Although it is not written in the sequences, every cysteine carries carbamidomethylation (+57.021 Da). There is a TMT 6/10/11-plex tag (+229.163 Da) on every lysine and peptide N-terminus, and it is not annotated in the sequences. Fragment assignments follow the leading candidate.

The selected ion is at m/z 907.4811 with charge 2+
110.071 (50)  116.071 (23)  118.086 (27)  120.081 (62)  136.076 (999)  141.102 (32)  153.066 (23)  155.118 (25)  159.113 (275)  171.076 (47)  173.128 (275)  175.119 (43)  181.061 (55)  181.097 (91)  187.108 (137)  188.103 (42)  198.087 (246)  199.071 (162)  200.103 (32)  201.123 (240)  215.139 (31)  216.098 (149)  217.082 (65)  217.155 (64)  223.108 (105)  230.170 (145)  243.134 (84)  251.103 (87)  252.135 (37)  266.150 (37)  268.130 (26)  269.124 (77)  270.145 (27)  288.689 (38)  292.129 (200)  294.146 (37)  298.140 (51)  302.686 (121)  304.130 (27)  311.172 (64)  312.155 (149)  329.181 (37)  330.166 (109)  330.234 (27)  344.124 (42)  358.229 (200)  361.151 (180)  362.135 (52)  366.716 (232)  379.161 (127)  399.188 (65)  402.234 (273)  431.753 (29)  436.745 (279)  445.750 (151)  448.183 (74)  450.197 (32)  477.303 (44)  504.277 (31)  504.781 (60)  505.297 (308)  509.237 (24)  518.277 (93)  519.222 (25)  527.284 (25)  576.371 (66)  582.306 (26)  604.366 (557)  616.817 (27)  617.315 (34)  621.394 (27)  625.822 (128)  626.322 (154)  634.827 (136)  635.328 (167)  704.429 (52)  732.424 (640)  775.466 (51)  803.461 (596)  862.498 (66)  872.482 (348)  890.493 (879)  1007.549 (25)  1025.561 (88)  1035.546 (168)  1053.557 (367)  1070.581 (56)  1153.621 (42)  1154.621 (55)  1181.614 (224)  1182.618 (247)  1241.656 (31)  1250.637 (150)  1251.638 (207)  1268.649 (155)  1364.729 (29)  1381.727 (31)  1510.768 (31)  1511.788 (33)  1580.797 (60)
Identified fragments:
118.086: y1
120.081: Imm-F
136.076: Imm-Y
159.113: int. SV-CO
173.128: int. SL-CO
187.108: int. SV
188.103: int. QS-CO
198.087: int. QS-H2O
199.071: int. ES-H2O
200.103: int. QA
201.123: int. SL
215.139: int. LE-CO
216.098: int. QS
217.082: int. ES
217.155: y2
223.108: int. SY-CO
230.170: whole tag
243.134: int. LE
251.103: int. SY
292.129: int. YQ
311.172: int. QSL-H2O
312.155: int. SLE-H2O
329.181: int. QSL
330.166: int. SLE
330.234: a1
358.229: b1
361.151: int. SYQ-H2O
379.161: int. SYQ
450.197: int. QASY
477.303: a2
505.297: b2
576.371: a3
604.366: b3
704.429: a4
732.424: b4
775.466: a5
803.461: b5
862.498: a6
872.482: b6-H2O
890.493: b6
1025.561: a7
1035.546: b7-H2O
1053.557: b7
1153.621: a8
1154.621: a8+i
1181.614: b8
1182.618: b8+i
1250.637: b9-H2O
1251.638: b9-H2O+i
1268.649: b9
1381.727: b10
1510.768: b11
1511.788: b11+i
Ranked matches:
1) QFVQASYQSLESVV (99%)
PTMs: only the fixed ones | Formula: C79[13C]4H129N18[15N]O26 | Calculated mass: 1812.9461 Da | Mass error: +0.9 ppm | Share of listed intensity explained: 75% | Backbone bonds with an ion: 13 of 13 | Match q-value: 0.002 | From protein: 1-deoxy-D-xylulose 5-phosphate reductoisomerase (dxr, Q31N26) | Organism: Synechococcus elongatus | Neutral mass: 1812.948 Da

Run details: Source species: Synechococcus elongatus PCC 7942 = FACHB-805. Pellet and supernatant proteins chloroform-methanol extracted, trypsin digested, TMT labelled and fractionated; nano C18 Reprosil column, 180 min ACN gradient, Orbitrap Fusion Lumos DDA top20 HCD. Conditions of this sample: strain: PCC 7942; time: dawn; extract: soluble supernatant fraction. The proteins were cleaved with trypsin. Spectra were acquired by HCD fragmentation; the instrument was Orbitrap Fusion Lumos.